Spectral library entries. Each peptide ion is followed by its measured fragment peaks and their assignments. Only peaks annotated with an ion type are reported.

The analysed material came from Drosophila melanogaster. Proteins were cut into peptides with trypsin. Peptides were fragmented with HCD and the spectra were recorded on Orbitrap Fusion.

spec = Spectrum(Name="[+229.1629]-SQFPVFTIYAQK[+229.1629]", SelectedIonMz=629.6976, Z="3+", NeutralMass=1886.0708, mz=[120.081, 136.076, 169.133, 187.144, 197.128, 207.113, 215.139, 221.128, 230.170, 231.112, 235.107, 244.157, 249.123, 317.201, 344.197, 361.210, 376.275, 417.266, 445.261, 486.324, 487.307, 504.334, 558.345, 564.333, 575.371, 592.328, 689.381, 721.408, 738.434, 760.456, 788.449, 851.516, 907.522, 935.517, 952.566, 1008.564, 1018.554, 1036.565, 1099.633, 1149.643], intensity=[69, 33, 11, 7, 7, 6, 1, 3, 28, 11, 3, 2, 4, 6, 4, 2, 38, 4, 39, 4, 11, 40, 6, 19, 52, 100, 7, 3, 47, 13, 71, 6, 6, 17, 5, 2, 28, 14, 3, 2], assignment=["imm F", "imm Y", "internal PV-CO", "internal TI-CO", "internal PV", "internal YA-CO", "internal TI", "internal FT-CO", "intact tag", "internal FT-H2O", "internal YA", "y2-NH3^2", "internal FT", "b1", "internal FPV", "y4-NH3^2", "y1", "a2", "b2", "y2-H2O", "y2-NH3", "y2", "y3-NH3", "a3", "y3", "b3", "b4", "y4-NH3", "y4", "a5", "b5", "y5", "a6", "b6", "y6", "a7", "b7-H2O", "b7", "y7", "b8"])
Estimated confidence: 0.99